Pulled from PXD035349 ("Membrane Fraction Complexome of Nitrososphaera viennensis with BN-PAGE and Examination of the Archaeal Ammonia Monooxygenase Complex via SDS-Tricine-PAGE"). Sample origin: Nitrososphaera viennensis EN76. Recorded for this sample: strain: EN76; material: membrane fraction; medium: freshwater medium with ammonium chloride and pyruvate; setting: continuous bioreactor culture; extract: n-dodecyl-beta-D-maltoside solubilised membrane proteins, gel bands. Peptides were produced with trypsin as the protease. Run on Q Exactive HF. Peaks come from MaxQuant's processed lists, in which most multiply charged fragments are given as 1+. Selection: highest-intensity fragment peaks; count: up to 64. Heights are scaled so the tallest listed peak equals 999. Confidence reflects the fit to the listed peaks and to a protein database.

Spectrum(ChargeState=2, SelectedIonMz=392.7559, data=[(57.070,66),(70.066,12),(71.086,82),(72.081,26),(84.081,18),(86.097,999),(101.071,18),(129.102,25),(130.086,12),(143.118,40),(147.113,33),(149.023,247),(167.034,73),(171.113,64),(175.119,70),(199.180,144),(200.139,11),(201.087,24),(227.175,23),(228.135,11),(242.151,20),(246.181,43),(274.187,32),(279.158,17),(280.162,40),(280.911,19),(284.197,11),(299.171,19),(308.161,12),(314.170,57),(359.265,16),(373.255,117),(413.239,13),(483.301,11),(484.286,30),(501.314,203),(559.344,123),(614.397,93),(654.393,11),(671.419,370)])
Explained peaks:
  175.119 y1 +R
  274.187 y2 +V
  373.255 y3 +V
  501.314 y4 +Q
  614.397 y5 +L
  671.419 y6 +G
  171.113 b2 +LG
  284.197 b3 +L
  483.301 y4-H2O
  484.286 y4-NH3
  654.393 y6-NH3
  143.118 a2
  200.139 int QV-CO
  228.135 int QV
  242.151 int LQ
  299.171 int GLQ
  72.081 imm V
  86.097 imm L/I
  101.071 imm Q
Likeliest peptide: LGLQVVR (confident)
Formula: C35H65N11O9; Explained intensity: 66%; Backbone bonds with an ion: 6 of 6; Precursor neutral mass: 783.497 Da; Stretches of unproven order: none